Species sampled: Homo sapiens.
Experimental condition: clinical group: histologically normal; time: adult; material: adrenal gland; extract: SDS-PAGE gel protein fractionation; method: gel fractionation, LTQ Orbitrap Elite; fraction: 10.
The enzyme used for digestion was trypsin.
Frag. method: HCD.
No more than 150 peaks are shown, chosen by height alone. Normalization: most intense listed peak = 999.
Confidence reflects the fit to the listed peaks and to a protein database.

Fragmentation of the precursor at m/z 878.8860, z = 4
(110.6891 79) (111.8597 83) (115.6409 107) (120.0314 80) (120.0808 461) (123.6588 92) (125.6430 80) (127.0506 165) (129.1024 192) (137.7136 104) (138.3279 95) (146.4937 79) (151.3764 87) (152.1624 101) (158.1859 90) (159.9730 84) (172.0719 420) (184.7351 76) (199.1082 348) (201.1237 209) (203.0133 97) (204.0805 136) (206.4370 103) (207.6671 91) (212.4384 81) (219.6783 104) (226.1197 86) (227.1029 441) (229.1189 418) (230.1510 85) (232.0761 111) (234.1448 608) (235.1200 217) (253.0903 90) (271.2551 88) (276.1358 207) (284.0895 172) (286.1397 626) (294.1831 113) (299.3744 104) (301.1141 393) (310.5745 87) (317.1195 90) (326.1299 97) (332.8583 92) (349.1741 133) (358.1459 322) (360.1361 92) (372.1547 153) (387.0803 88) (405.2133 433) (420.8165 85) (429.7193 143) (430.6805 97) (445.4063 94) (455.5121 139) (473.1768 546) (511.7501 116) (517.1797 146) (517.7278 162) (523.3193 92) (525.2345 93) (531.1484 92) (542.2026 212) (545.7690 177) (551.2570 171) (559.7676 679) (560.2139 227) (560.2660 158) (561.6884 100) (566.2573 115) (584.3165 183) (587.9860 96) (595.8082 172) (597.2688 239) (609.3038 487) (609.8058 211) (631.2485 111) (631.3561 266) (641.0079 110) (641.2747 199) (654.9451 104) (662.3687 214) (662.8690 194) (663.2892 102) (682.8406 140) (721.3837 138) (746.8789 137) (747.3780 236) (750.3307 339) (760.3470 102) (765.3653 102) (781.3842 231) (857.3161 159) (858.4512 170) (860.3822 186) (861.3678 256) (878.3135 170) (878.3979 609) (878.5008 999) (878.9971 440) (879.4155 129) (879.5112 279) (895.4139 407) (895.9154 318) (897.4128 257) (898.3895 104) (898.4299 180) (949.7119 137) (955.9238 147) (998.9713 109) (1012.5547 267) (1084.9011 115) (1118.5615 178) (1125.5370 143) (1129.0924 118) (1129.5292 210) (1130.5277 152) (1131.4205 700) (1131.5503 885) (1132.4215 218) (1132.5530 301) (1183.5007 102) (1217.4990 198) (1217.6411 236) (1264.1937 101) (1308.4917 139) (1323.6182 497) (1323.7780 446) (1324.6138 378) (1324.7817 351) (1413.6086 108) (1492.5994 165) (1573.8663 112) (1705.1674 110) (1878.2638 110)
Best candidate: GNEALVHHMEVFQC[Carbamidomethyl]APEMDSVPHFSGPC[Carbamidomethyl]DSK
Chance of being right: 0.90
Mods: carbamidomethylation on C14 and carbamidomethylation on C28
Calculated monoisotopic mass: 3511.5054 Da
Error: +2.7 ppm
Intensity explained: 19%
Protein: Dopamine beta-hydroxylase (DBH, P09172)
Location: 256-286
Species: Homo sapiens
Order not fixed by the main ion series: G1-N2, L5-V6, M9-E10, Q13-A15, P16-V21, H23-S25, G26-C28, S30-K31
Assignments:
120.08 Imm-F
129.10 y1-H2O
172.07 b2
234.14 y2
284.09 b3-NH3
301.11 b3
349.17 y3
372.15 b4
429.72 b8^2
517.73 y9^2
551.26 b10-NH3^2
559.77 b10^2
560.27 b10^2 isotope
566.26 y10^2
584.32 b6
597.27 y16^3
609.30 b11^2
609.81 b11^2 isotope
663.29 y6
682.84 b12^2